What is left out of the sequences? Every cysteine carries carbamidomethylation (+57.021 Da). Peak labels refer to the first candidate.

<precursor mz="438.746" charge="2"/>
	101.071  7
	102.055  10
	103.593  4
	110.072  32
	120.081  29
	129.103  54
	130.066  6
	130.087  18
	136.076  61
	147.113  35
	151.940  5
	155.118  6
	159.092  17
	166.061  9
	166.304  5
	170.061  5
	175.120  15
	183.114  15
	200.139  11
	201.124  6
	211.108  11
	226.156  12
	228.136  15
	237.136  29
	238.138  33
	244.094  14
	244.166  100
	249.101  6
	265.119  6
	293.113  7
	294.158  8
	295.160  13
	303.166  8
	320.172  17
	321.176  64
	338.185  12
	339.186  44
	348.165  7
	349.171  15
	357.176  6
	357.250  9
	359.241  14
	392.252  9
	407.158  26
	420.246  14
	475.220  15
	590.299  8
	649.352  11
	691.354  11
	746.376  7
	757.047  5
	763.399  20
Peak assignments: [(147.113, "y1 +K"), (244.166, "y2 +P"), (357.250, "y3 +I"), (649.352, "y5 +EY"), (763.399, "y6 +N"), (228.136, "b2 +LN"), (357.176, "b3 +E"), (129.103, "y1-H2O"), (130.087, "y1-NH3"), (226.156, "y2-H2O"), (746.376, "y6-NH3"), (211.108, "b2-NH3"), (200.139, "a2"), (407.158, "int(NEY)"), (102.055, "immonium E"), (136.076, "immonium Y")]
Possible sequences:
- LNEYIPK: 0.99
Elemental formula: C41H65N9O12
Calculated monoisotopic mass: 875.4753 Da
Backbone bonds with an ion: 6 of 6
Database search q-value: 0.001
Residues the ladder does not order: none

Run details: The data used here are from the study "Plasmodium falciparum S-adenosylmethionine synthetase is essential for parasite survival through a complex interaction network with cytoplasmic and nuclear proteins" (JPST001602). The sample: organism: Plasmodium falciparum; strain: NF54; extract: streptavidin pull-down of biotinylated proteins; method: nanoLC-MS/MS Orbitrap Exploris 480 DDA positive mode. Enzyme used for proteolysis: trypsin. Fragmented by HCD.